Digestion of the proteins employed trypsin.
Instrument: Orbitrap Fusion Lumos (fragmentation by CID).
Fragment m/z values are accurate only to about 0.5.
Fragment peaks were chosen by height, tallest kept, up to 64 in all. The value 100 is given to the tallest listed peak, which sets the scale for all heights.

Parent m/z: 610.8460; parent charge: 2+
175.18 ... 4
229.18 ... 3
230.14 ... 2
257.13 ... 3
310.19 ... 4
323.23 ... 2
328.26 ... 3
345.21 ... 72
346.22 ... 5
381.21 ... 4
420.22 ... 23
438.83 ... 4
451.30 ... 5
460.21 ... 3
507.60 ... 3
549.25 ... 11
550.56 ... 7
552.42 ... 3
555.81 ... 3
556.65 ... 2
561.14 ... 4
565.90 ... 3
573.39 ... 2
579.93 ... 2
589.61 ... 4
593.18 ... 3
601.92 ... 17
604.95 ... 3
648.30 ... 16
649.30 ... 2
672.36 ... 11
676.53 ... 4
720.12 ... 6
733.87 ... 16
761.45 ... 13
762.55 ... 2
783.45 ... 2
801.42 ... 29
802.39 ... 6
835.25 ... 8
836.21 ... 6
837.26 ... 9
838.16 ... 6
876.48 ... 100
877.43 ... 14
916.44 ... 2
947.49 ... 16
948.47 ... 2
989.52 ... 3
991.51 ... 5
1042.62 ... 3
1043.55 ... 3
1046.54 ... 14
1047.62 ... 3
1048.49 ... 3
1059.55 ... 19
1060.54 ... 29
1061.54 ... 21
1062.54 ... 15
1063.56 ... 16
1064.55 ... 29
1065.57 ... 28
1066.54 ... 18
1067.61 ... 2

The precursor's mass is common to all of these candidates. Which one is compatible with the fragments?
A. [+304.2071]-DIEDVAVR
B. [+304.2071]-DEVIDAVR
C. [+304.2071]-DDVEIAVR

Answer: B
Matched b and y fragment ions: 7 for A, 14 for B and 8 for C.

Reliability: confident, 99%
Peak labels: y1 at 175.18 | y2-NH3 at 257.13 | y3 at 345.21 | b1 at 420.22 | y4 at 460.21 | b2 at 549.25 | y5 at 573.39 | p-H2O^2 at 601.92 | b3 at 648.30 | b3 M+1 at 649.30 | y6 at 672.36 | b4 at 761.45 | b4 M+1 at 762.55 | y7-H2O at 783.45 | y7 at 801.42 | y7 M+1 at 802.39 | b5 at 876.48 | b5 M+1 at 877.43 | b6 at 947.49 | b6 M+1 at 948.47 | b7 at 1046.54 | b7 M+1 at 1047.62